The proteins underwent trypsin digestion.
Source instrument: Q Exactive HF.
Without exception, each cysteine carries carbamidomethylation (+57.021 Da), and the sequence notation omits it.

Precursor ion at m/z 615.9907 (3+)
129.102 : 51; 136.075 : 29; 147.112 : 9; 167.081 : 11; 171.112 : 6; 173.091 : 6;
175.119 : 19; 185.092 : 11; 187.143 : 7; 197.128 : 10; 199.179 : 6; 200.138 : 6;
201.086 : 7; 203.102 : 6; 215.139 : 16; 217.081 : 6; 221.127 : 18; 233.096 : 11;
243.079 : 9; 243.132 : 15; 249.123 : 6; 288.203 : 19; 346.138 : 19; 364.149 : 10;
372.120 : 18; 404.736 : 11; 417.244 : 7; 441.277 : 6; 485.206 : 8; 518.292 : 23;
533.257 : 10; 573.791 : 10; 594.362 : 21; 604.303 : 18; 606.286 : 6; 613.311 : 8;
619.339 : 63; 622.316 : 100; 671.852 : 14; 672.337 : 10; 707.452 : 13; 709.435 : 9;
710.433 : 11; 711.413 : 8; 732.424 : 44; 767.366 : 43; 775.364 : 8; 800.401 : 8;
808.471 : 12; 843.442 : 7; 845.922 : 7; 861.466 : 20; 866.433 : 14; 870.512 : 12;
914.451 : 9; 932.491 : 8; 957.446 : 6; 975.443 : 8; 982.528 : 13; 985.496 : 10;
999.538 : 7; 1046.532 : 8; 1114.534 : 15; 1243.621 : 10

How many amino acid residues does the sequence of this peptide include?
Its length is 17 residues.

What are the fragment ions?
y1 +R at 175.119; y2 +L at 288.203; y3 +E at 417.244; y4 +T at 518.292; y5 +T at 619.339; y6 +L at 732.424; y7 +E at 861.466; y8 +A at 932.491; y9 +N at 1046.532; b2 +AK at 200.138; b5 +GAL at 441.277; b8 +ETE at 800.401; b9 +N at 914.451; b10 +A at 985.496; b11 +E at 1114.534; y7-H2O at 843.442

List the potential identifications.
{"AKGALETENAELTTELR": "99%"}

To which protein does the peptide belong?
Myosin heavy chain, non-muscle (A0A7M7PWB7), residues 1236 to 1252; number of other genes with the same peptide: 3.